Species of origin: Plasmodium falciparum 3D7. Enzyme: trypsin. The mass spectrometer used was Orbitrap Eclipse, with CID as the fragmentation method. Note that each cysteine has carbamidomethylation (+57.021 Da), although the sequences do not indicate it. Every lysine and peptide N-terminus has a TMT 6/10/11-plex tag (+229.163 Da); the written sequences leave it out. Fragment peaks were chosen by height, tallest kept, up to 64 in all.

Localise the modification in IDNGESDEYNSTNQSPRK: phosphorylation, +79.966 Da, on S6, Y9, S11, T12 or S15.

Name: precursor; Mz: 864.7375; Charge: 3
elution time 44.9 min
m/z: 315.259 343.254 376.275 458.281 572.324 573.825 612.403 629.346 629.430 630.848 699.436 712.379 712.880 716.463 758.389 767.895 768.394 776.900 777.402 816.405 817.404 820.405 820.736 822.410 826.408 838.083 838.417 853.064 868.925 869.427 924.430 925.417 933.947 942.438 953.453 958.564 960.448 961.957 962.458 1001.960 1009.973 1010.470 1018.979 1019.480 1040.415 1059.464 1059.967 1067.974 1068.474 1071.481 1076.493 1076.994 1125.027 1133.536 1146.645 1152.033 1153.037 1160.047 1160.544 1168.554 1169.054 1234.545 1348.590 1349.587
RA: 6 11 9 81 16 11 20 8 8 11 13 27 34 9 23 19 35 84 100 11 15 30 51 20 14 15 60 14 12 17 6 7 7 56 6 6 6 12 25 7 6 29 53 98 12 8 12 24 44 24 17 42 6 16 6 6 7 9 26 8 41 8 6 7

Supporting ion data: y10++ at 712.379, y11++ at 776.900 and b7 at 1040.415. Fit: S6, not Y9. When tested against y10++ at 712.379, y11++ at 776.900 and b7 at 1040.415, the placement at S6 holds and the placement at S11 does not. S6 accounts for y10++ at 712.379, y11++ at 776.900 and b7 at 1040.415, which T12 cannot do. IDNGES(+79.97)DEYNSTNQSPRK, modified at S6.

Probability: 99%
Peak identities:
* 315.259 = a1
* 343.254 = b1
* 376.275 = y1
* 458.281 = b2
* 572.324 = b3
* 573.825 = y8++
* 612.403 = y3-NH3
* 629.346 = b4
* 629.430 = y3
* 630.848 = y9++
* 699.436 = y4-NH3
* 712.379 = y10++
* 712.880 = y10++ isotope
* 716.463 = y4
* 758.389 = b5
* 767.895 = y11-H2O++
* 768.394 = y11-NH3++
* 776.900 = y11++
* 777.402 = y11++ isotope
* 868.925 = y13-H3PO4++
* 869.427 = y13-H3PO4++ isotope
* 942.438 = b7-H3PO4
* 958.564 = y6
* 961.957 = y15-H3PO4++
* 962.458 = y15-H3PO4++ isotope
* 1018.979 = y16-H3PO4++
* 1019.480 = y16-H3PO4++ isotope
* 1040.415 = b7
* 1067.974 = y16++
* 1068.474 = y16++ isotope
* 1071.481 = b8-H3PO4
* 1076.493 = y17-H3PO4++
* 1076.994 = y17-H3PO4++ isotope
* 1146.645 = y8
* 1234.545 = b9-H3PO4
* 1348.590 = b10-H3PO4
* 1349.587 = b10-H3PO4 isotope